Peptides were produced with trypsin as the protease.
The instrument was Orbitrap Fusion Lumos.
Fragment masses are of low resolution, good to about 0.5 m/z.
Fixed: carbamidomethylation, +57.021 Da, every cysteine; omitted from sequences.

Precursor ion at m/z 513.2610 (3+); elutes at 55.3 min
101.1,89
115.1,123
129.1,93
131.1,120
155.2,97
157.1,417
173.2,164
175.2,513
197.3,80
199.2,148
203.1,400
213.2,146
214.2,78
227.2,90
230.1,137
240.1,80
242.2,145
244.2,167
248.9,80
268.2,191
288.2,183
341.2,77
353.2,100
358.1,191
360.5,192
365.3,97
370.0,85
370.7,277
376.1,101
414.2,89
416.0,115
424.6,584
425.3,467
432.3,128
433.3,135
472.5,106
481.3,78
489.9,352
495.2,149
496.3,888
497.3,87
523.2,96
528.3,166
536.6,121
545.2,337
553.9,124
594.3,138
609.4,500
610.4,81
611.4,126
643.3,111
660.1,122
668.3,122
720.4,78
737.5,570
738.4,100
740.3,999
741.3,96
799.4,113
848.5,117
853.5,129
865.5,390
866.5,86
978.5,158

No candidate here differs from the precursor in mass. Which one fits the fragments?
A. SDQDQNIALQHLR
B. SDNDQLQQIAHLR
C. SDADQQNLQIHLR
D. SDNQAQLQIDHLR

B. Matched b and y ions stand at 7 for A, 17 for B, 6 for C and 7 for D.

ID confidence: 0.99
Explained peaks: 496.3 y4, 737.5 y6, 175.2 y1, 609.4 y5, 425.3 y3, 157.1 y1-18, 203.1 b2, 865.5 y7, 489.9 y8^2+, 288.2 y2, 978.5 y8, 213.2 y3^2+, 433.3 y7^2+, 432.3 b4, 611.4 y10^2+, 553.9 y9^2+, 668.3 y11^2+, 738.4 y6 isotope, 497.3 y4 isotope, 866.5 y7 isotope, 610.4 y5 isotope, 720.4 y6-17